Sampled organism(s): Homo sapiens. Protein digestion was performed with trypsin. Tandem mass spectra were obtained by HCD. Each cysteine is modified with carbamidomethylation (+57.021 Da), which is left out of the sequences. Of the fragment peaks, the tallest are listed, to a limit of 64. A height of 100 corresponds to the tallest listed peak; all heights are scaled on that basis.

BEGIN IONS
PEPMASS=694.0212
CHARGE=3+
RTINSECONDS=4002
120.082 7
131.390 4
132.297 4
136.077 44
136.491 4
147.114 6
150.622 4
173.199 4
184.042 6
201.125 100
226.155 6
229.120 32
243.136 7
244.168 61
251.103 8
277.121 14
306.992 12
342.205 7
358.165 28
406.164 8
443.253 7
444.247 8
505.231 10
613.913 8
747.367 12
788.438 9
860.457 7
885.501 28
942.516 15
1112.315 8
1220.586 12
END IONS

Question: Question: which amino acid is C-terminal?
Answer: K = lysine.

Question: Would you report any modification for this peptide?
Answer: Yes, modified as follows: oxidation on M14.

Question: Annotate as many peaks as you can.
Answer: y1 147.114, y2 244.168, y7 788.438, y8 885.501, y8++ 443.253, y9 942.516, y11 1220.586, b2 229.120, b3 358.165, b4 505.231, b6 747.367, b7 860.457, y2-H2O 226.155, a2 201.125, int(IE) 243.136, int(EF) 277.121, int(LLD) 342.205, int(EFE) 406.164, imm F 120.082, imm Y 136.077

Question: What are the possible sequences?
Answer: {"DIEFELLDYGPNGM[Oxidation]LLPK": 0.99}

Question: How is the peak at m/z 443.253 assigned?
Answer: That's y8++ at m/z 443.253, in other words the last 8 residues (PNGMLLPK), charge 2+.

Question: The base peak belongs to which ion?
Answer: m/z 201.125: a2, the first 2 residues (DI), charge 1+, minus CO.

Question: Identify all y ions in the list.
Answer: y1, y2, y7, y8, y9 and y11.